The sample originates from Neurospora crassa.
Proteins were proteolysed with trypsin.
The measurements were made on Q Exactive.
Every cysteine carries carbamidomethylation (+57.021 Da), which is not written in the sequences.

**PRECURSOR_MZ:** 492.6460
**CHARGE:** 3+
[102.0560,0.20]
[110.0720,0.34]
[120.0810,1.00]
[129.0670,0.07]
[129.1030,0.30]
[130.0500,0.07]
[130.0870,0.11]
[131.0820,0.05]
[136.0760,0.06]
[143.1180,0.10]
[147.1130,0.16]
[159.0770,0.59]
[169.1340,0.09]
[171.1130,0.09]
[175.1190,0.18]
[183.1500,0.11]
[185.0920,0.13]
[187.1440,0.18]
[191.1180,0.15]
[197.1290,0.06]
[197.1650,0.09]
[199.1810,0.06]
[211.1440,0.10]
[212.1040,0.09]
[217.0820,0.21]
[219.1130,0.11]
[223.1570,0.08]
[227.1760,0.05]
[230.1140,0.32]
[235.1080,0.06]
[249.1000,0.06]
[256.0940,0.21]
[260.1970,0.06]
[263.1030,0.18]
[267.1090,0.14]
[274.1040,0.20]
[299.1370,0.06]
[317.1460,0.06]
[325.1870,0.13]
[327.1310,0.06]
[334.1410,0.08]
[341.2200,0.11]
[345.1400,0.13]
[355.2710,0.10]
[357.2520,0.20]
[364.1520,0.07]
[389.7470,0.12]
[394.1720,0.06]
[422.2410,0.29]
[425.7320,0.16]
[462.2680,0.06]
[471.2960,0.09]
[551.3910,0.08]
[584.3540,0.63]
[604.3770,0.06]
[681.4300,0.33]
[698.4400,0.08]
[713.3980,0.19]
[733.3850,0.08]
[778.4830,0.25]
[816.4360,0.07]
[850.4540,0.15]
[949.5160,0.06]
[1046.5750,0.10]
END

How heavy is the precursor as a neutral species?
The neutral mass is 1474.916 Da, from (m/z − 1.00728) × 3.

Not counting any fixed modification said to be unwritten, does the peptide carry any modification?
No, none.

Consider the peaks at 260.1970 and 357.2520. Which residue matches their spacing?
The peaks are 97.0550 apart, matching proline (P) with residue mass 97.0528.

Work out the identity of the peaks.
147.1130 [y_1 +K] | 260.1970 [y_2 +L] | 357.2520 [y_3 +P] | 471.2960 [y_4 +N] | 681.4300 [y_6 +PL] | 341.2200 [y_6^2] | 778.4830 [y_7 +P] | 389.7470 [y_7^2] | 355.2710 [b_3 +KIL] | 698.4400 [b_6 +LTE] | 129.1030 [y_1-H2O] | 130.0870 [y_1-NH3] | 169.1340 [b_3-H2O^2] | 551.3910 [b_5-H2O] | 102.0560 [Imm-E]

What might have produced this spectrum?
KILLTEPPLNPLK
P(correct): 0.99

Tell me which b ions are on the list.
b3 and b6.

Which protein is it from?
Actin-6 (arp2, Q1K5W6), residues 109 to 121.

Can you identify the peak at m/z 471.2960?
m/z 471.2960 is labelled y_4, which refers to the last 4 residues (NPLK), charge 1+.

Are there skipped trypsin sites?
1 found, after K1.